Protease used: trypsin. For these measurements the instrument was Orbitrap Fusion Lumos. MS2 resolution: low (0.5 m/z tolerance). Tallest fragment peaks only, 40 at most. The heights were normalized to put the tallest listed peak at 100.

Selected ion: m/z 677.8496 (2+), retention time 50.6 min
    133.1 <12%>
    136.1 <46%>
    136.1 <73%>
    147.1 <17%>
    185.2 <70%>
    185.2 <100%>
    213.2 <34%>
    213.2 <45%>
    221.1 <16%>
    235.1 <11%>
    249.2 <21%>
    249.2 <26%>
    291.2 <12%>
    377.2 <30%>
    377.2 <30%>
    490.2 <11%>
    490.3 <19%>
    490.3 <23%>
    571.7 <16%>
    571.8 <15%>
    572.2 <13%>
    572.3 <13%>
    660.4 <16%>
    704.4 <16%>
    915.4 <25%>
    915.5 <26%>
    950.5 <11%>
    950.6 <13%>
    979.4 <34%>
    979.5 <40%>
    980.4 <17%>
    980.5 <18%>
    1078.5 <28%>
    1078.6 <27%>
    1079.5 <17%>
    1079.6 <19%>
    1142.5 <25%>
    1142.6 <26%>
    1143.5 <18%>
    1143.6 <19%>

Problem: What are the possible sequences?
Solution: IVYGAM[+15.9949]DVITEK
Est. probability: 0.99

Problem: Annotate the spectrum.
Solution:
185.2: a2+
136.1: imm(Y)
213.2: b2+
979.5: y9+
377.2: y3+
1142.6: y10+
490.3: y4+
1143.5: y10+ 13C
147.1: y1+
980.4: y9+ 13C
571.7: y10++
704.4: y6+
950.5: a9+

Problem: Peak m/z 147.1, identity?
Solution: The signal at m/z 147.1 corresponds to y1+, namely the last residue (K), charge 1+.

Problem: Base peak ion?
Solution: The identity of the m/z 185.2 peak is a2+: the first 2 residues (IV), charge 1+, minus CO.

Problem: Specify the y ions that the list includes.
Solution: y1, y3, y4, y6, y9 and y10.

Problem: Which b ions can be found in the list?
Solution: b2.